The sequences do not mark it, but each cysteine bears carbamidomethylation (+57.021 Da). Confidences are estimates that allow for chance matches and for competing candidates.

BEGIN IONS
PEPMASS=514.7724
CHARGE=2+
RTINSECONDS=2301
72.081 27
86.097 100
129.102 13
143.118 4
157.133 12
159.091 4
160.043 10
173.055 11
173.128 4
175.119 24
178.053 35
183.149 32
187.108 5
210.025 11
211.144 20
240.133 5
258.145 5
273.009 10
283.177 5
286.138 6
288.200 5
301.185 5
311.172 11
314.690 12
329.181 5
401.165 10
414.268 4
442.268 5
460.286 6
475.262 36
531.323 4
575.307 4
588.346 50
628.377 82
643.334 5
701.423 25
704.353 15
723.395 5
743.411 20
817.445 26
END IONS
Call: DGLDPATALR - high, 99%
Chemical formula: C43H73N13O16
Precursor error: +0.4 ppm
Intensity explained: 42%
Bond coverage: 7 of 9
Source protein: Metallo-dependent hydrolase (RAM_43290, A0A9R0P6J5)
Protein's organism: Amycolatopsis mediterranei
Precursor neutral mass: 1027.530 Da
Marked peaks:
m/z 86.097: Imm-L/I
m/z 173.055: b2
m/z 175.119: y1
m/z 258.145: a3
m/z 286.138: b3
m/z 288.200: y2
m/z 314.690: y6 2+
m/z 401.165: b4
m/z 460.286: y4
m/z 531.323: y5
m/z 628.377: y6
m/z 743.411: y7
Another precursor seems to contribute: AGSLLLGGSVR (2+), giving b4 329.181, b5 442.268, y5 475.262, y6 588.346, y7 701.423

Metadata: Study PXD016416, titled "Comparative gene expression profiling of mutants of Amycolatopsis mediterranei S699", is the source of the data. Sample species: Amycolatopsis mediterranei S699. Sample details: material: cells. The proteins were cleaved with trypsin. Mass spectrometer used: Q Exactive.